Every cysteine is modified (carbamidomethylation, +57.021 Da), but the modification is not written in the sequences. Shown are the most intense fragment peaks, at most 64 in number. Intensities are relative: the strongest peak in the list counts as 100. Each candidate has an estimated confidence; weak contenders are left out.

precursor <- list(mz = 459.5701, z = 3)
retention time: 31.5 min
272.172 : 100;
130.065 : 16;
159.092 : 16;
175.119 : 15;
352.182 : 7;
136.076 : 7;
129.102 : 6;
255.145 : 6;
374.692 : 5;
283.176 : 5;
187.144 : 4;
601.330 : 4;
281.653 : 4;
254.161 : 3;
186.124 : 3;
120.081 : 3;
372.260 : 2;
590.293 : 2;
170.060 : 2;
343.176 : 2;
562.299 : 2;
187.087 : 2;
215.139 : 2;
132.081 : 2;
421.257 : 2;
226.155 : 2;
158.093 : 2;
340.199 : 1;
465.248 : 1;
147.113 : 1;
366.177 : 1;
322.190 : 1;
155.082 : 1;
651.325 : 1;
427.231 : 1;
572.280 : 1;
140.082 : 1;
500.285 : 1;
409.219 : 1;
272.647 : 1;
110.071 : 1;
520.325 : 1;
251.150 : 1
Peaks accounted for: 136.076: imm(Y), 155.082: b2, 158.093: y1-NH3, 159.092: imm(W), 175.119: y1, 186.124: int. GK, 187.144: int. TL-CO, 215.139: int. TL, 254.161: y2-H2O, 255.145: y2-NH3, 272.172: y2, 283.176: b3, 322.190: b4-H2O, 340.199: b4, 409.219: b5-H2O, 427.231: b5, 500.285: y4, 562.299: a6, 572.280: b6-H2O, 590.293: b6, 601.330: y5
Hits:
1. PGKGSYWTLDPR (near certain)
Mods: none; Mass error: +0.0 ppm; Share of listed intensity explained: 73%; Backbone bonds with an ion: 9 of 11; Order taken from the database: P1-G2, L9-D10

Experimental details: The sample: run type: standard. Ion dissociation was performed by HCD. No biological sample was used; the peptides were synthesised.